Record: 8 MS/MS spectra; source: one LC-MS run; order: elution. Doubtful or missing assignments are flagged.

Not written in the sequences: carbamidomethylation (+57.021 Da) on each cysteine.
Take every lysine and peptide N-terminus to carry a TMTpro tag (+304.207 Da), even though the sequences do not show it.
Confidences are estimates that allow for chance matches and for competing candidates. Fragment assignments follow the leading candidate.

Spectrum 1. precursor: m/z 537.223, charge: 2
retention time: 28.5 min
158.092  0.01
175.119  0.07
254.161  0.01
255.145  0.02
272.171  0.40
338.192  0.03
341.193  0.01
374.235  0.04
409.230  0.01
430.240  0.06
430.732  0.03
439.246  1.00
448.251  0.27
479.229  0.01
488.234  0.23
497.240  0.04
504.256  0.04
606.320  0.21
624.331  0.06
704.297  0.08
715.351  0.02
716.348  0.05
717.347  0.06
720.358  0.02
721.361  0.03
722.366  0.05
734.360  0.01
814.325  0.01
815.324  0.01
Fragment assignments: none made
Peptide call: not identified

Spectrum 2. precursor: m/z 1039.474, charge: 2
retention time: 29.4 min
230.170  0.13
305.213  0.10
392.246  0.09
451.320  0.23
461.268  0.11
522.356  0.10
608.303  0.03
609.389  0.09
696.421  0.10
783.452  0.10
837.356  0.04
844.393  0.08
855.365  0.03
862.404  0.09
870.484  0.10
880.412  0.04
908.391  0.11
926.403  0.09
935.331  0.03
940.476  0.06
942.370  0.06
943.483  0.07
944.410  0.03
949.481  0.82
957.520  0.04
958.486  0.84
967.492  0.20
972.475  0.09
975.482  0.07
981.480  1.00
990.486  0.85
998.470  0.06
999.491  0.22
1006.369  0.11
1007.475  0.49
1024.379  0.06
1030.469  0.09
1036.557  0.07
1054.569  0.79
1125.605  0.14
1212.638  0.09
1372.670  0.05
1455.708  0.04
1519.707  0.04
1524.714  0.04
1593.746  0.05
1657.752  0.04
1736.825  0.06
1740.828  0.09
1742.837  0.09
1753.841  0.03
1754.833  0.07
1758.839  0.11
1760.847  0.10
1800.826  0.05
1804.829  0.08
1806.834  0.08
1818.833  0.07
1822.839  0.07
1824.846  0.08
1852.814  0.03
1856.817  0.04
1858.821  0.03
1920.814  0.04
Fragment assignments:
ion	m/z
y_1 +K	451.320
y_2 +A	522.356
y_3 +S	609.389
y_4 +S	696.421
y_5 +S	783.452
y_6 +S	870.484
y_7 +S	957.520
y_8 +P	1054.569
y_9 +A	1125.605
y_10 +S	1212.638
y_11 +C	1372.670
y_12 +M[Oxidation]	1519.707
b_1 +S	392.246
b_6	1024.379
y_8-H2O	1036.557
y_12-CH4SO	1455.708
b_2-H3PO4	461.268
b_3-H3PO4	608.303
b_5-H3PO4	855.365
b_5-H2O	935.331
b_6-H3PO4	926.403
b_6-H2O	1006.369
p-H3PO4(2+)	990.486
p-CH4SO(2+)	1007.475
p-H2O(2+)	1030.469
cleaved tag	305.213
Peptide call: SS[Phospho]M[Oxidation]CSAPSSSSSAK, good, 95%
Protein's organism: Homo sapiens

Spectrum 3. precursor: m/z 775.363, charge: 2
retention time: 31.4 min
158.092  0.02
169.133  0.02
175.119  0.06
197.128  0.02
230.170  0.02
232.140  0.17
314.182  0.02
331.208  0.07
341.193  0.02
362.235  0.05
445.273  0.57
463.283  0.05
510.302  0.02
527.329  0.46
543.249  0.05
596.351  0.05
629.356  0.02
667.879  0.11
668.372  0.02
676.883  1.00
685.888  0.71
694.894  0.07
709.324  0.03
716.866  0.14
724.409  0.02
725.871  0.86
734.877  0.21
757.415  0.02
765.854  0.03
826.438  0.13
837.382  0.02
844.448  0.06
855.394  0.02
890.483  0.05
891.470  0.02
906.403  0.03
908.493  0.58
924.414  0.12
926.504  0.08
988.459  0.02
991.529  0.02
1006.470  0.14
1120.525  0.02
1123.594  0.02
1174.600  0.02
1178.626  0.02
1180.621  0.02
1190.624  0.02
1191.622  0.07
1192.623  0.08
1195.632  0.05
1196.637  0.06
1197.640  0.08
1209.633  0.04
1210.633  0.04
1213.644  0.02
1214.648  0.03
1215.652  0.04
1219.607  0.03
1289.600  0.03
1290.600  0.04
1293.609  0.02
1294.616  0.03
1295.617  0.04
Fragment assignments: none made
Peptide call: none found

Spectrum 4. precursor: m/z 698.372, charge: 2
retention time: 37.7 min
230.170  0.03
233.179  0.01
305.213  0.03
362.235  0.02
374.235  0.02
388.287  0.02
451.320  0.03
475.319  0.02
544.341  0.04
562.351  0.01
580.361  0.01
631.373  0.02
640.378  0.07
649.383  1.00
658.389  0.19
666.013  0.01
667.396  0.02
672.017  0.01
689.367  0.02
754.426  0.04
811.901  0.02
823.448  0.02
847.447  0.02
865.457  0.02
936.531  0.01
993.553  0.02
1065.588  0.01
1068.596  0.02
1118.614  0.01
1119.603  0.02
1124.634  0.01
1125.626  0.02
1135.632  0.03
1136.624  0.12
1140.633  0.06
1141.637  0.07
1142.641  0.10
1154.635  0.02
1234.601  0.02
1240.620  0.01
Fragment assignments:
ion	m/z
y_1 +K	451.320
y_2 +E	580.361
y_3 +S	667.396
y_4 +S	754.426
b_1 +G	362.235
b_2 +L	475.319
y_2-H2O	562.351
y_5-H3PO4	823.448
y_6-H3PO4	936.531
b_3-H3PO4	544.341
b_4-H3PO4	631.373
b_6-H3PO4	847.447
p-H3PO4(2+)	649.383
p-H2O(2+)	689.367
cleaved tag	305.213
Peptide call: GLS[Phospho]SSEK, good, 90%
Protein's organism: Homo sapiens

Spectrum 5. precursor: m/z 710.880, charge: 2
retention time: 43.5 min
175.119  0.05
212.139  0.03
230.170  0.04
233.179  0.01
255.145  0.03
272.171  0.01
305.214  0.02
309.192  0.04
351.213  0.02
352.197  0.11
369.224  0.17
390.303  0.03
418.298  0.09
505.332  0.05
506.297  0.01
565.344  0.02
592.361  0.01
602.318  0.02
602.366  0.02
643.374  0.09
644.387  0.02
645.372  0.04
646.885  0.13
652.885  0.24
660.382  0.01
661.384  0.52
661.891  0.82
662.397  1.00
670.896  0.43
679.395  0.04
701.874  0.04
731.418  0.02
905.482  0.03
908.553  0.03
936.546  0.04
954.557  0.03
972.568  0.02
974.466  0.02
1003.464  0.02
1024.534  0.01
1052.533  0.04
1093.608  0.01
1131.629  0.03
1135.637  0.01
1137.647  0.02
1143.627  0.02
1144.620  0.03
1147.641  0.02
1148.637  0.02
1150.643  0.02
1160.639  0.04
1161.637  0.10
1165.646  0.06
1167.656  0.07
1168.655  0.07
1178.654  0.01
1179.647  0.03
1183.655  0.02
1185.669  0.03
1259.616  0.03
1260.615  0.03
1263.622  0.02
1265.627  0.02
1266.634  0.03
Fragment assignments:
ion	m/z
y_1 +R	175.119
y_2 +P	272.171
y_3 +P	369.224
y_5 +PV	565.344
y_6 +P	662.397
y_9 +SSS[Phospho]	1003.464
b_1 +L	418.298
b_2 +S	505.332
b_3 +S	592.361
b_7	1052.533
y_2-NH3	255.145
y_3-H2O	351.213
y_3-NH3	352.197
y_6-NH3	645.372
y_7-H3PO4	731.418
y_9-H3PO4	905.482
b_4-H3PO4	661.384
b_7-H3PO4	954.557
a_1	390.303
a_7	1024.534
p-H3PO4(2+)	661.891
p-H2O(2+)	701.874
cleaved tag	305.214
Peptide call: LSSS[Phospho]PPVPPR, firm, 99%
Protein's organism: Homo sapiens

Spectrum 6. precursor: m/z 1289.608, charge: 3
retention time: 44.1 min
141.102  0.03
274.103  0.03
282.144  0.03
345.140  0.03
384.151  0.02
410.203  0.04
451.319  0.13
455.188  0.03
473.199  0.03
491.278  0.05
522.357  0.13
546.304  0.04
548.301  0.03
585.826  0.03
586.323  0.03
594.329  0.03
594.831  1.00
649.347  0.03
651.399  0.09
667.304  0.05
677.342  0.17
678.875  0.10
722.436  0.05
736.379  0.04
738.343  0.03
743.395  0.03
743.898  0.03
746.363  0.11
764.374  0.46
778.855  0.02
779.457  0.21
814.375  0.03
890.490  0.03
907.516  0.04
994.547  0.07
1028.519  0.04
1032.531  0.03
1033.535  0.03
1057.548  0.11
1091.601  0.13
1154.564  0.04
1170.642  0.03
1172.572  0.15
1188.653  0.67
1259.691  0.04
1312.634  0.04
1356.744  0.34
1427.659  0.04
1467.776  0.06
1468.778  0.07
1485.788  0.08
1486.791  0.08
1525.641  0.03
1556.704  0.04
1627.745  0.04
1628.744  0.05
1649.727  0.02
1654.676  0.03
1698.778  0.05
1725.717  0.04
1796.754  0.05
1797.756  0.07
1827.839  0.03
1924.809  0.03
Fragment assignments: none made
Peptide call: unidentified

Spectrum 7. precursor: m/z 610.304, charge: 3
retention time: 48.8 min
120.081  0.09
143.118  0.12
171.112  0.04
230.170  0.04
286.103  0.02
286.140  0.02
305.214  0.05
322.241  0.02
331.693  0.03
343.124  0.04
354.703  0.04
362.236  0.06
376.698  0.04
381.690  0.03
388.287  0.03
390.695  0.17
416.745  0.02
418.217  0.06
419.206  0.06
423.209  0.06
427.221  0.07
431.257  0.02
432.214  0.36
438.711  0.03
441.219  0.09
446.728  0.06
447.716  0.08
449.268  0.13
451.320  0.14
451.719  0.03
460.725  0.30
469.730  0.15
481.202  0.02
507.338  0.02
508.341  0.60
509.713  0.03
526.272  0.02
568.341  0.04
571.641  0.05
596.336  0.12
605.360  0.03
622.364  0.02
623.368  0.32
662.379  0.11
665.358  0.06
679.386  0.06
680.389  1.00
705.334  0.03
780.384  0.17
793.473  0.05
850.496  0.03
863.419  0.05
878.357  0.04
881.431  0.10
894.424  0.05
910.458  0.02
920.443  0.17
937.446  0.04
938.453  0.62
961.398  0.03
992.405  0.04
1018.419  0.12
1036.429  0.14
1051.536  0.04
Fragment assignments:
ion	m/z
y_1 +K	451.320
y_2 +G	508.341
y_3 +D	623.368
y_4 +G	680.389
y_5 +L	793.473
y_6 +G	850.496
b_1 +G	362.236
b_2 +S	449.268
b_3 +F	596.336
b_5 +S[Phospho]D	878.357
b_7 +TG	1036.429
y_3-H2O	605.360
y_4-H2O	662.379
y_4-H2O(2+)	331.693
y_6-H2O(2+)	416.745
b_2-H2O	431.257
b_4-H3PO4	665.358
b_5-H3PO4	780.384
b_6-H3PO4	881.431
b_6-H2O	961.398
b_7-H3PO4	938.453
b_7-H2O	1018.419
b_8-H3PO4	1051.536
a_3	568.341
internal GL-CO	143.118
internal GL	171.112
internal LGD	286.140
imm(F)	120.081
cleaved tag	305.214
Peptide call: GSFS[Phospho]DTGLGDGK, firm, 99%
Protein's organism: Homo sapiens

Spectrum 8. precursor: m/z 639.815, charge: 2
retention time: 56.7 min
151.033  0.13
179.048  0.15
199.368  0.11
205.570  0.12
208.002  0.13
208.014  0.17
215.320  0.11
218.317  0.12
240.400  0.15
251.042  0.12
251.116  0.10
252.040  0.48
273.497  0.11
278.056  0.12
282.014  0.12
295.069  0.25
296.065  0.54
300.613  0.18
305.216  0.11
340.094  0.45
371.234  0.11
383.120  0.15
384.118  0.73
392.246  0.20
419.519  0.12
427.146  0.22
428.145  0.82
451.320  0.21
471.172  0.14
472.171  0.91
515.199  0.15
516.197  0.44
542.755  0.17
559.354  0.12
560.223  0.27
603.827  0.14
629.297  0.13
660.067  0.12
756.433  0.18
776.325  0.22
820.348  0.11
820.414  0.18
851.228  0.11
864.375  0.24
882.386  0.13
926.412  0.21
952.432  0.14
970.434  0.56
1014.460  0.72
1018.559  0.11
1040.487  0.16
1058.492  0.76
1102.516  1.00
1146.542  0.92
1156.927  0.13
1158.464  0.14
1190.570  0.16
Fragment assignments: none made
Peptide call: none found

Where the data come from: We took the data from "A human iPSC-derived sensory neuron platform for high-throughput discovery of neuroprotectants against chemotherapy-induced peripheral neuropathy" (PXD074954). This sample is of Homo sapiens origin. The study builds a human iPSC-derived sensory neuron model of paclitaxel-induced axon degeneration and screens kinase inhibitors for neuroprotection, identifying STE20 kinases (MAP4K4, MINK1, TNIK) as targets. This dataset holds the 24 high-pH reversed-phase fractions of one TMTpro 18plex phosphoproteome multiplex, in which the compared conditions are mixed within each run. Sample details: run type: fraction series; extract: Fe-NTA phosphopeptide enrichment; fraction: 18. Proteolysis was carried out with trypsin. Recorded with HCD fragmentation (instrument: Orbitrap Ascend).